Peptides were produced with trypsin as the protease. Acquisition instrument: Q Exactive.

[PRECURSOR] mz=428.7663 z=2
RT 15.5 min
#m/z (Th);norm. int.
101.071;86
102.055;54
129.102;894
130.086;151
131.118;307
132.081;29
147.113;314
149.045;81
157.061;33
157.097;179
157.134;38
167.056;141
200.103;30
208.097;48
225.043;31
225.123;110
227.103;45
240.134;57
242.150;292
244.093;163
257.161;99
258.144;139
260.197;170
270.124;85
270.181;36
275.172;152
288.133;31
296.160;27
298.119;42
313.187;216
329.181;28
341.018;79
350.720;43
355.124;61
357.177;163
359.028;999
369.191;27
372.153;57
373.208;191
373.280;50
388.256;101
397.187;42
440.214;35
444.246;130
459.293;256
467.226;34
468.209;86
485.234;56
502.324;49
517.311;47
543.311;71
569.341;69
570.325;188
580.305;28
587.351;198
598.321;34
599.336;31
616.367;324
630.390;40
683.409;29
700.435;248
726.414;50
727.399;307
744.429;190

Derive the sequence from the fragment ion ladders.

Precursor (2+) at m/z 428.7663: neutral mass 855.518 Da.

Reading from the C-terminal end, the y series starts at water plus a proton (19.018):
y1 147.113: +128.095 = K
y2 275.172: +128.059 = Q
y3 388.256: +113.084 = L/I
y4 459.293: +71.037 = A
y5 587.351: +128.058 = Q
y6 700.435: +113.084 = L/I
Beyond the last y ion, up to the whole peptide (MH+): 156.09 = possibly R, or G + V (order not shown)

b ions: N-terminus first, starting mass one proton (1.007):
b 157.097: +156.090 = possibly R, or G + V (order not shown)
b 270.181: +113.084 = L/I

Combined: <gap 156.090>LQALQK. These steps give only the mass of each gap. I and L are not distinguished.

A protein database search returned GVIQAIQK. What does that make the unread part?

- GV: calculated 156.090, observed 156.090
Total: 855.518 Da calculated, 855.518 Da from the precursor.

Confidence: confident, 99%
Peak labels:
y1+: 147.113
y2+: 275.172
y3+: 388.256
y4+: 459.293
y5+: 587.351
y6+: 700.435
y6++: 350.720
b2+: 157.097
b3+: 270.181
y1-NH3+: 130.086
y2-H2O+: 257.161
y2-NH3+: 258.144
y5-NH3+: 570.325
y6-NH3+: 683.409
a2+: 129.102
IQA internal: 313.187
imm(Q): 101.071